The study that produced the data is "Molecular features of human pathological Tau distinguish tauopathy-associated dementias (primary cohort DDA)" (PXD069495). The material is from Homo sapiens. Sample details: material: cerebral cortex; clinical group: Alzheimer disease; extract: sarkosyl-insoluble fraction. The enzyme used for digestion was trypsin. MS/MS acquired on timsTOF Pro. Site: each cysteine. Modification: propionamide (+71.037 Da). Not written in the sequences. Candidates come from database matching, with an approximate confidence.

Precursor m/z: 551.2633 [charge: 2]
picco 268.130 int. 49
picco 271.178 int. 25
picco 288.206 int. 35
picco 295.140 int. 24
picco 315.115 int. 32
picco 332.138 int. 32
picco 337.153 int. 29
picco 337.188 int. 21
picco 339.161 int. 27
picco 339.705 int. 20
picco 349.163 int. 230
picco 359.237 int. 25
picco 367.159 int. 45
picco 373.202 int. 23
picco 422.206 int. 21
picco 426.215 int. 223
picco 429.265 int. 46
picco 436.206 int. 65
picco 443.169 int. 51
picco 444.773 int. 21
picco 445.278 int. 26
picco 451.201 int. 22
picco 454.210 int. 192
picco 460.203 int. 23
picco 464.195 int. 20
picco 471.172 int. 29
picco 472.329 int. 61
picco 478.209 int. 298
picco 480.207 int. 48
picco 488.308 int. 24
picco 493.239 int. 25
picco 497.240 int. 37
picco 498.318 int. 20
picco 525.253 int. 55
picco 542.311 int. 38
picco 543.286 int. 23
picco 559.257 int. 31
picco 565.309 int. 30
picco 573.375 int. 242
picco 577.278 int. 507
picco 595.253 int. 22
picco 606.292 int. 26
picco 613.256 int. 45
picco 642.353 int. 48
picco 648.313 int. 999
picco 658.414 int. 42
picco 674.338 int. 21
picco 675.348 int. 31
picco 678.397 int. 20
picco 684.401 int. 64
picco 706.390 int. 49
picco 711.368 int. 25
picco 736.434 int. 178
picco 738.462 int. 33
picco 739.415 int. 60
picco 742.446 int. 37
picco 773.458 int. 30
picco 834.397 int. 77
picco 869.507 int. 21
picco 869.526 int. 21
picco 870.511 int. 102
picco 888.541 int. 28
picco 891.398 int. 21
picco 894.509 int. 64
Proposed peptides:
1) IN[Ammonia-loss]GWAVECR	70%
2) none of these	30%
Neutral mass: 1100.512 Da
Ions assigned: 648.31 is y5, 577.28 is y4, 478.21 is y3, 349.16 is y2, 426.22 is a4, 454.21 is b4, 834.40 is y6, 436.21 is b4-H2O, 525.25 is b5, 268.13 is b3, 332.14 is y2-NH3, 559.26 is y4-H2O, 460.20 is y3-H2O